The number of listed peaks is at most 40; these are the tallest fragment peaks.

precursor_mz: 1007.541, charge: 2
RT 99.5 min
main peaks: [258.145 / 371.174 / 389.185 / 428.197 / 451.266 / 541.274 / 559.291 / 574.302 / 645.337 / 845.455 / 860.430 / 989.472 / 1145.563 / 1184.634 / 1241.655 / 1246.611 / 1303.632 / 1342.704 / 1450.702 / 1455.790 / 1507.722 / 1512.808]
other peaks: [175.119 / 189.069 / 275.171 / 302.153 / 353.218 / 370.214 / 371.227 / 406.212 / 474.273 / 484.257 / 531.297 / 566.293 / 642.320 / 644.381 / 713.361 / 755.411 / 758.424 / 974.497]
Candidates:
1. MGISLGLTGPLESIAPAMQK	99%
Molecular formula: C88H152N22O27S2
Matched intensity: 71%
Backbone bonds with an ion: 15 of 19
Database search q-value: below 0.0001
Taxon: Paracoccus denitrificans
Peaks accounted for: y5 (574.302) | y12 (1241.655) | y13 (1342.704) | y6 (645.337) | y11 (1184.634) | y15 (1512.808) | b4-H2O (371.174) | y8 (845.455) | y2-NH3 (258.145) | b4 (389.185) | internal PAMQ (428.197) | b6-H2O (541.274) | b6 (559.291) | y14 (1455.790) | y9 (974.497) | y3 (406.212) | b3 (302.153) | b2 (189.069) | y2 (275.171) | y7 (758.424) | internal GISL (371.227) | b8-H2O (755.411) | a6 (531.297) | internal IAPA (353.218) | b5-H2O (484.257)
Another precursor seems to contribute: FSSGQGFGTGVEFFDYLR/2 at m/z 1007.47, with y1 (175.119) | y3 (451.266) | y4 (566.293) | y5 (713.361) | y6 (860.430) | y7 (989.472) | y9 (1145.563) | y10 (1246.611) | y11 (1303.632) | y12 (1450.702) | y13 (1507.722)

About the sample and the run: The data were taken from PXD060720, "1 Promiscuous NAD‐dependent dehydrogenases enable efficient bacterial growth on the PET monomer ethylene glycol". Material from Paracoccus denitrificans SD1 was analysed. Recorded for this sample: material: cells. Proteins were subjected to digestion with trypsin. The fragmentation method was HCD, and the measurements were made on Orbitrap Exploris 480.